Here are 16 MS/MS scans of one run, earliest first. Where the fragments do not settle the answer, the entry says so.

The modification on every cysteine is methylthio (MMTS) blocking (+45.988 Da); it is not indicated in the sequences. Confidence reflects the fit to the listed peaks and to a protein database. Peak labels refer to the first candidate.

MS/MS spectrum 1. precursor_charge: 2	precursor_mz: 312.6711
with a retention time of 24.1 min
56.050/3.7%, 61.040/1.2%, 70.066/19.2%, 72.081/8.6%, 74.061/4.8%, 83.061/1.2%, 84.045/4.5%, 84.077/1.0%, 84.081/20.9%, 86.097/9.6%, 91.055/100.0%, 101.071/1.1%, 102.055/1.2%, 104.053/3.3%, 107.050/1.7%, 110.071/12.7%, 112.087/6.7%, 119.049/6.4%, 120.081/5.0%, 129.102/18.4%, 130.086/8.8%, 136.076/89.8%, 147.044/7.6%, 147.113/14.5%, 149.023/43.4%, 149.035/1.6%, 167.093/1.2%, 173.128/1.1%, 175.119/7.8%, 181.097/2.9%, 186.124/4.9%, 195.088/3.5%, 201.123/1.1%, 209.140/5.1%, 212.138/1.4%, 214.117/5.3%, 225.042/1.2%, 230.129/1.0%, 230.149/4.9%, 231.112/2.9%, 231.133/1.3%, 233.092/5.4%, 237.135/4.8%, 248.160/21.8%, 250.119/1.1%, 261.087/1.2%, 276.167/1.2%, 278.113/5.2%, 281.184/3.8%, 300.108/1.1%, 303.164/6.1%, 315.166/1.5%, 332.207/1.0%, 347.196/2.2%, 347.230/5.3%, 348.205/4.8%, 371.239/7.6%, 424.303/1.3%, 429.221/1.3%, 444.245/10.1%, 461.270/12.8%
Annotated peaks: none made
Possible sequences: no confident match
Observed mass: 623.328 Da

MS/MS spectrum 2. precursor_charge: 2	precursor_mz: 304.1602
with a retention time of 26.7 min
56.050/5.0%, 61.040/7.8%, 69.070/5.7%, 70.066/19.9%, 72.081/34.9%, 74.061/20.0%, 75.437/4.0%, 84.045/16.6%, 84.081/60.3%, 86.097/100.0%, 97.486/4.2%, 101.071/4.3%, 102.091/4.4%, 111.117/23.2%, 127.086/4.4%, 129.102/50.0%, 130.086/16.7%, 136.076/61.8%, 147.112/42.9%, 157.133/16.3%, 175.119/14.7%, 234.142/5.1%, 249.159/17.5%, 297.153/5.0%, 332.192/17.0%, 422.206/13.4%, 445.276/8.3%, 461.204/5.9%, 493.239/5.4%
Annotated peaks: none made
Possible sequences: unidentified
Observed mass: 606.306 Da

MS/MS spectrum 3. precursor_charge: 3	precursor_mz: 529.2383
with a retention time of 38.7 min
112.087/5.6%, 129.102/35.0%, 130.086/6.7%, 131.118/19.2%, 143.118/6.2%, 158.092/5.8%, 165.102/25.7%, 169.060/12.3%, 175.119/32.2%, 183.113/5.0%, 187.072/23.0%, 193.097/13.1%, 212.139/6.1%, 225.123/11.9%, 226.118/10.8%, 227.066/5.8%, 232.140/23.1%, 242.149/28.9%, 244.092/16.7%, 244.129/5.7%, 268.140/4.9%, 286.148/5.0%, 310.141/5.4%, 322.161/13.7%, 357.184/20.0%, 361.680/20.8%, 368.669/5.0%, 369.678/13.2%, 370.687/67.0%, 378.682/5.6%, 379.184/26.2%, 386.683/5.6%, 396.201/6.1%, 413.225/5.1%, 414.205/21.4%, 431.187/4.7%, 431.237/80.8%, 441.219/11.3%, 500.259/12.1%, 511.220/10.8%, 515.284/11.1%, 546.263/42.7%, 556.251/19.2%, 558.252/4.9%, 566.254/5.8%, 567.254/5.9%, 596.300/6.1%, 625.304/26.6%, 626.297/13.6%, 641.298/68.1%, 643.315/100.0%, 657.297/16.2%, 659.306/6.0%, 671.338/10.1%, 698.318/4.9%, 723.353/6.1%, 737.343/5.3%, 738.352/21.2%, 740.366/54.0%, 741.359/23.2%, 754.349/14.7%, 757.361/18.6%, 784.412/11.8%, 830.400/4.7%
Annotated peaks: none made
Possible sequences: no peptide assigned
Observed mass: 1584.693 Da

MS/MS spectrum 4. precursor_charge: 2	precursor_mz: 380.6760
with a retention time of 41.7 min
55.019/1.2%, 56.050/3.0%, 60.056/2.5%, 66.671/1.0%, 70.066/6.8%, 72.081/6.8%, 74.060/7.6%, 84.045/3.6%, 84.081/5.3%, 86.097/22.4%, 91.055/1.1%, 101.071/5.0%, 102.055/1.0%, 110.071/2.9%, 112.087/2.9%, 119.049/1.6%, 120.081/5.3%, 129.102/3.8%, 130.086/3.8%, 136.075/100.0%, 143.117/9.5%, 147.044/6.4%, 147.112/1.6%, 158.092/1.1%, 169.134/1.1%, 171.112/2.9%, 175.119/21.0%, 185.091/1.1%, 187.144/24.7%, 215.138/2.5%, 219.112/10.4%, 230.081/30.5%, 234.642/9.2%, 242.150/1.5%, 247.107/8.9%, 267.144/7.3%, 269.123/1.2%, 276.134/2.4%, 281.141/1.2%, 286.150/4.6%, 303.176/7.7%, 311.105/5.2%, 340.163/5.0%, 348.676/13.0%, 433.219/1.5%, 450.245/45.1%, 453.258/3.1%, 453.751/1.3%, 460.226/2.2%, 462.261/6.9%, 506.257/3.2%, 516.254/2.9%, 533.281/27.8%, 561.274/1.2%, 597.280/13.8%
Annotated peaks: none made
Possible sequences: no reliable match
Observed mass: 759.337 Da

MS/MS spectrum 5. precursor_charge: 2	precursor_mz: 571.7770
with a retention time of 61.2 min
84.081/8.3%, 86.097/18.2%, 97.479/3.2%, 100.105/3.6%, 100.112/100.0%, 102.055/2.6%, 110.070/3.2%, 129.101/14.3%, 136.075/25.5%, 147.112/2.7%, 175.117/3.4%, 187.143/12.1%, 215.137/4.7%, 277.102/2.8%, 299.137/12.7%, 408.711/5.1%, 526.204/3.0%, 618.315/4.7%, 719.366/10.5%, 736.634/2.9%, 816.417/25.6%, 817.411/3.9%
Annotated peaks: 86.10 is imm(L/I), 136.08 is imm(Y), 175.12 is y1, 299.14 is a2, 408.71 is y7++, 618.32 is y5, 719.37 is y6, 816.42 is y7
Possible sequences: {"YYPTDNITR": 0.90}
Mods: none | Backbone bonds with an ion: 4 of 8 | Taxon: Saccharomyces cerevisiae | Observed mass: 1141.539 Da

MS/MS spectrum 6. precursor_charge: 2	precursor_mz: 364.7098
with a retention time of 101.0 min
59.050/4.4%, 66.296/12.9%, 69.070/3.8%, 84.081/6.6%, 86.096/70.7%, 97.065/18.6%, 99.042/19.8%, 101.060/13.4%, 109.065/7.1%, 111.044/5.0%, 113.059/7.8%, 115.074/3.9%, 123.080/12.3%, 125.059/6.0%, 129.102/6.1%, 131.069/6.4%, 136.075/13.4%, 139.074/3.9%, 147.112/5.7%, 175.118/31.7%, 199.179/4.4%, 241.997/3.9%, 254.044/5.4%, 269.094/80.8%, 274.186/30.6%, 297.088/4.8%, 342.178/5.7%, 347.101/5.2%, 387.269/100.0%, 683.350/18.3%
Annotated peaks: none made
Possible sequences: no reliable match
Observed mass: 727.405 Da

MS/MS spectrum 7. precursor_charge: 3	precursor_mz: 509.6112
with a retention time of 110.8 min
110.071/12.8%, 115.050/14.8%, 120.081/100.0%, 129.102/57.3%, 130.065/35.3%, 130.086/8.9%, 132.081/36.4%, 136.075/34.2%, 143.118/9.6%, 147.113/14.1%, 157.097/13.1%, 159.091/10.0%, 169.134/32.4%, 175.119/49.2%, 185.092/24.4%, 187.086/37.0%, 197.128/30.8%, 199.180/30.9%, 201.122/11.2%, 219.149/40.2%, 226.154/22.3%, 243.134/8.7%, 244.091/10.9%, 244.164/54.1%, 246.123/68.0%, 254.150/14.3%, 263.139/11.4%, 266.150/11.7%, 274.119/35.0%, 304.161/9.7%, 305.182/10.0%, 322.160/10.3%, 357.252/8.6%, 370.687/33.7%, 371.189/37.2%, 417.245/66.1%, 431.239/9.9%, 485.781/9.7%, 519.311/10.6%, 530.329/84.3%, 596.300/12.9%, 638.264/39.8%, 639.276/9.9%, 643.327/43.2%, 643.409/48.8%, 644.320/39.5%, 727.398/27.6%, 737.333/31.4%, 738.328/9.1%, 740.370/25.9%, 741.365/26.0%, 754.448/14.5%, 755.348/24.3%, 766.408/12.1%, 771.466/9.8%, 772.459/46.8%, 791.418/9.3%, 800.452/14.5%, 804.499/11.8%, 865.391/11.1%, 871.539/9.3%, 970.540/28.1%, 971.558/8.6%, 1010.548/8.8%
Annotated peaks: 129.10 is y1-H2O, 130.09 is y1-NH3, 147.11 is y1, 159.09 is imm(W), 226.15 is y2-H2O, 244.16 is y2, 246.12 is a2, 274.12 is b2, 357.25 is y3, 485.78 is y9++, 800.45 is y7, 970.54 is y9
Possible sequences: {"SWSPVGLEDAKLPK": 0.85}
Mods: none | Backbone bonds with an ion: 6 of 13 | Observed mass: 1525.812 Da
Likely interfering peptide: ENFHQVQILLER (3+, m/z 509.28): 175.12 is y1, 244.09 is b2, 304.16 is y2, 417.25 is y3, 530.33 is y4, 643.41 is y5, 755.35 is b6

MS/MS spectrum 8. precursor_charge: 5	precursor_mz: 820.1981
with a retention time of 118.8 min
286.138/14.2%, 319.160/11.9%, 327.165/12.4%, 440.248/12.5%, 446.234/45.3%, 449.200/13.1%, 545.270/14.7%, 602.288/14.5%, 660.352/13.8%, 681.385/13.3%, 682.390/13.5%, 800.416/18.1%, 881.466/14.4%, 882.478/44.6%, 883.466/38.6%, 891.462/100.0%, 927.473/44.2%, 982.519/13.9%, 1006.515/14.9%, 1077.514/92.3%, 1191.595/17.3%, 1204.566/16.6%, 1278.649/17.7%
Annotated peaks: none made
Possible sequences: unassigned
Observed mass: 4095.954 Da

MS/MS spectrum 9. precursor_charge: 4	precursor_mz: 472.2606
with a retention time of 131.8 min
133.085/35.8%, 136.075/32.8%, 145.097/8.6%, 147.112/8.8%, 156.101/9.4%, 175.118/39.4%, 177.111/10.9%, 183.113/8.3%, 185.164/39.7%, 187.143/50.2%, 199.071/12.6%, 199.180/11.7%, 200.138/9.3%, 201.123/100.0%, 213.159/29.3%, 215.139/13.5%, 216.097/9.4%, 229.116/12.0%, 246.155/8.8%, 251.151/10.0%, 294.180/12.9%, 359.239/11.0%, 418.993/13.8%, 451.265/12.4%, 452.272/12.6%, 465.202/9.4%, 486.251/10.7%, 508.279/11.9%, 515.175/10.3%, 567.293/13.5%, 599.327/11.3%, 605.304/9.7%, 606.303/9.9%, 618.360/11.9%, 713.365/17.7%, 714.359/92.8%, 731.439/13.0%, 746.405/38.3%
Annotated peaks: none made
Possible sequences: not identified
Observed mass: 1885.013 Da

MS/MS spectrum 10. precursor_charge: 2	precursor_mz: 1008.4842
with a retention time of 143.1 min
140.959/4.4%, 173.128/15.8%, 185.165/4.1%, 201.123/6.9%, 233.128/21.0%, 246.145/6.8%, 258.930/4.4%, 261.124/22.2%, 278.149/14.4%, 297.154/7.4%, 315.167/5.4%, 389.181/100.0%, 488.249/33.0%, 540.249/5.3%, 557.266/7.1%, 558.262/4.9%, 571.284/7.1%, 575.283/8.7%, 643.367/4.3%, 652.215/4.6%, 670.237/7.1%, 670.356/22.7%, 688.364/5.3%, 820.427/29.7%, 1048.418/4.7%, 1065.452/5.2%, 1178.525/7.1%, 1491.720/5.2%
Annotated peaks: none made
Possible sequences: unknown
Observed mass: 2014.954 Da

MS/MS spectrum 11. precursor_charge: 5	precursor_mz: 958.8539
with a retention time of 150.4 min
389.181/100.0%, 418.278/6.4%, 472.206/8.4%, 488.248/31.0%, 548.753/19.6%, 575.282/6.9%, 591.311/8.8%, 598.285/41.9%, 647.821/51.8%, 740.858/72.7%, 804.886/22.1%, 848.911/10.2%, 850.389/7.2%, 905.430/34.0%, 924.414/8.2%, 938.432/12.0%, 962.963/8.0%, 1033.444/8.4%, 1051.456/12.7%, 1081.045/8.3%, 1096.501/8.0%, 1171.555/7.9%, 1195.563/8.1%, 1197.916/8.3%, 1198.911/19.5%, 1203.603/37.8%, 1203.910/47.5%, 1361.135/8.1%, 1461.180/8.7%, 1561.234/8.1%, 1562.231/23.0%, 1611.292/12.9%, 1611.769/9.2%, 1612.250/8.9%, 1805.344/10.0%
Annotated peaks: none made
Possible sequences: unassigned
Observed mass: 4789.233 Da

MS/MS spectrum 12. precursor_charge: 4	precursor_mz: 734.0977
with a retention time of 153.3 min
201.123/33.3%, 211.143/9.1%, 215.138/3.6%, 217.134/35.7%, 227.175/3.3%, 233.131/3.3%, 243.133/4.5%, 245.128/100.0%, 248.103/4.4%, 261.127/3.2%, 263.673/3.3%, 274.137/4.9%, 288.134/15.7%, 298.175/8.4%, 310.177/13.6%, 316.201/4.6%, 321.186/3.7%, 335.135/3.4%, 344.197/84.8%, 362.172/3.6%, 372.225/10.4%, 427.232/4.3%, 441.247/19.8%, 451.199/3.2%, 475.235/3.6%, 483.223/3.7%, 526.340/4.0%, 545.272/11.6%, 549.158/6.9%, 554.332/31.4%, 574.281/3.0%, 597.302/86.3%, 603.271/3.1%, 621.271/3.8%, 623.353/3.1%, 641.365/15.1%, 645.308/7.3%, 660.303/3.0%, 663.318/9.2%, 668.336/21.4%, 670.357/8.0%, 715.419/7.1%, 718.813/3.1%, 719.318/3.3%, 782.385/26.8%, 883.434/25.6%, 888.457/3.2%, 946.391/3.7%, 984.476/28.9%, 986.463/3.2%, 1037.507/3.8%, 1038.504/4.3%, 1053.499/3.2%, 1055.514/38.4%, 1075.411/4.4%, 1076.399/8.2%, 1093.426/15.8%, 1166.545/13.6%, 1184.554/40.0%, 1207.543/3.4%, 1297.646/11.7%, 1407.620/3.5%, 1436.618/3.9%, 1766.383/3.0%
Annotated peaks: none made
Possible sequences: no confident match
Observed mass: 2932.362 Da

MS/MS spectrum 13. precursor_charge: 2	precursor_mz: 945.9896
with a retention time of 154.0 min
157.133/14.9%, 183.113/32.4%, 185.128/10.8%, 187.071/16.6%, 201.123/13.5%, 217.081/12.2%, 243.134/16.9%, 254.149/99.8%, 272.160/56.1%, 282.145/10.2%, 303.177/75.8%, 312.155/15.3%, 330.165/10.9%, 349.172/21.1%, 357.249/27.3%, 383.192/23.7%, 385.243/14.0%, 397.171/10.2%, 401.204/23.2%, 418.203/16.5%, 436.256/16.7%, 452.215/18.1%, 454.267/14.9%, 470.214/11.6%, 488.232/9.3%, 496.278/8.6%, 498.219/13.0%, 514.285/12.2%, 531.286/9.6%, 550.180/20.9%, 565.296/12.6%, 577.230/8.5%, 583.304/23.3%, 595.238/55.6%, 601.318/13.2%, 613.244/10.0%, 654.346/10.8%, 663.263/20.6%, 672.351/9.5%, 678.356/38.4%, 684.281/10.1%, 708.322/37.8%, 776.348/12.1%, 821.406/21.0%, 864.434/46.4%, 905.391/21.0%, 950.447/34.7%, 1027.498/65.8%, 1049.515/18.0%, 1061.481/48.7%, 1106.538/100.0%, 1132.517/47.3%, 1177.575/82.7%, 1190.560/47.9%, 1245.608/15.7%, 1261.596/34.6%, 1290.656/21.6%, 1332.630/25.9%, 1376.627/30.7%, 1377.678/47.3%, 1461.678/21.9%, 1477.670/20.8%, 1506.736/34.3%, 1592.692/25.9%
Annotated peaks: 254.15 is b3-H2O, 272.16 is b3, 357.25 is a4, 385.24 is b4, 496.28 is b5-H2O, 514.29 is b5, 1261.60 is y13-NH3, 1506.74 is y15
Possible sequences: {"GTIIEVNVSELGM[+15.9949]VTAGGK": 0.25}
Observed mass: 1889.965 Da

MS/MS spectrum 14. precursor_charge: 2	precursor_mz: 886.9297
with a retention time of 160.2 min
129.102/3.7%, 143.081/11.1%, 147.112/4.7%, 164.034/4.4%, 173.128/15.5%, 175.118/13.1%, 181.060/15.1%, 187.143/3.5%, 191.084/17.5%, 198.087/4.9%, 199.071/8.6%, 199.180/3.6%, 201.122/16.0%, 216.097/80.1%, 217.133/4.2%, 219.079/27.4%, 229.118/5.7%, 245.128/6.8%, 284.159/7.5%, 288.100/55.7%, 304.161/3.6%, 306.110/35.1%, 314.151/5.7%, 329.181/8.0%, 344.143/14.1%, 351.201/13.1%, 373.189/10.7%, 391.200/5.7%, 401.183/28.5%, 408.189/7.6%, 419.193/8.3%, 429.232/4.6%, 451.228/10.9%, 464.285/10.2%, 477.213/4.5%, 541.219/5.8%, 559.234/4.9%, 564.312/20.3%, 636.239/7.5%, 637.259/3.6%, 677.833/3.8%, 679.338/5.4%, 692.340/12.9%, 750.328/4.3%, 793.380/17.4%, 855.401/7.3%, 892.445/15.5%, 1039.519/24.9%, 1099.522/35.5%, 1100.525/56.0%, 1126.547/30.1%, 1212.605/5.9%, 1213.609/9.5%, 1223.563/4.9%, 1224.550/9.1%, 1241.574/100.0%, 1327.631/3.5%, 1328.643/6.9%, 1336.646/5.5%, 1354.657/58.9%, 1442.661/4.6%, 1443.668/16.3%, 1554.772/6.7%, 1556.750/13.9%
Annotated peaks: none made
Possible sequences: no reliable match
Observed mass: 1771.845 Da

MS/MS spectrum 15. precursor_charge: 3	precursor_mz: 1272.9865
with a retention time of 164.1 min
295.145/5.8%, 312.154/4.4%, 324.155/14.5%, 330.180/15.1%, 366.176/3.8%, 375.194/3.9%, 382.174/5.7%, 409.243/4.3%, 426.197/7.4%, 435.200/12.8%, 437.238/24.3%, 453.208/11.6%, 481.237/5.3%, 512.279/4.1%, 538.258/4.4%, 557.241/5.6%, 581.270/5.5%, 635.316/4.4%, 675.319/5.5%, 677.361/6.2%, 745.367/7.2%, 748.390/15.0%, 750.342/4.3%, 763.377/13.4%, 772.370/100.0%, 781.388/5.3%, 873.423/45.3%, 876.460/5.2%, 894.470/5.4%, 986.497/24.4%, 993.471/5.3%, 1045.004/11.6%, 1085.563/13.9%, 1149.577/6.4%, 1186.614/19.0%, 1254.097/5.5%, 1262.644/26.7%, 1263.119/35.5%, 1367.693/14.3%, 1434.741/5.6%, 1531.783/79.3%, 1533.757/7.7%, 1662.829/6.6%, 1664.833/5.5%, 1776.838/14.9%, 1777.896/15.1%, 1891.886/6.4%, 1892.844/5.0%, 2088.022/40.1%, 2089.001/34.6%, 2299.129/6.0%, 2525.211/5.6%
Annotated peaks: none made
Possible sequences: unidentified
Observed mass: 3815.938 Da
Some peaks fit a peptide that may have been co-isolated: ISFFAQSLSTPIPEPLPVDNMPTFTVLTPHYAER (3+, m/z 1272.65): 538.26 is y4, 675.32 is y5, 772.37 is y6, 781.39 is b7, 873.42 is y7, 894.47 is b8, 1186.61 is y10, 1434.74 is y12, 1531.78 is y13, 1662.83 is y14, 2088.02 is y18

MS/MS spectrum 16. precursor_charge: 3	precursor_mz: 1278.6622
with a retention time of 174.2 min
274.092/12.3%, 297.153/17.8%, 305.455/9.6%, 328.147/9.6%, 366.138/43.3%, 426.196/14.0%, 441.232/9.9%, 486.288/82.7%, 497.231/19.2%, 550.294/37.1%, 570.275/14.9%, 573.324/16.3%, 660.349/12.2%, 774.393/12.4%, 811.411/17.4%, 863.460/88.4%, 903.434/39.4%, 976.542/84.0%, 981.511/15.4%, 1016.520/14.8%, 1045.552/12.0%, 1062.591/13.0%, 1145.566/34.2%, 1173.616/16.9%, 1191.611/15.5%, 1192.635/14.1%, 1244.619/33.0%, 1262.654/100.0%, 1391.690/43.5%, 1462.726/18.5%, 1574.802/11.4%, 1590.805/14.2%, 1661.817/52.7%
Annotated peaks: none made
Possible sequences: not identified
Observed mass: 3832.965 Da

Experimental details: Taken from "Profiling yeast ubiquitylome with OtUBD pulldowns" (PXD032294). organism=Saccharomyces cerevisiae. The sample: material: whole cell lysate, affinity pulldown eluate; medium: YPD; time: mid-exponential phase. The proteins had been digested by trypsin. Acquisition was done on Q Exactive.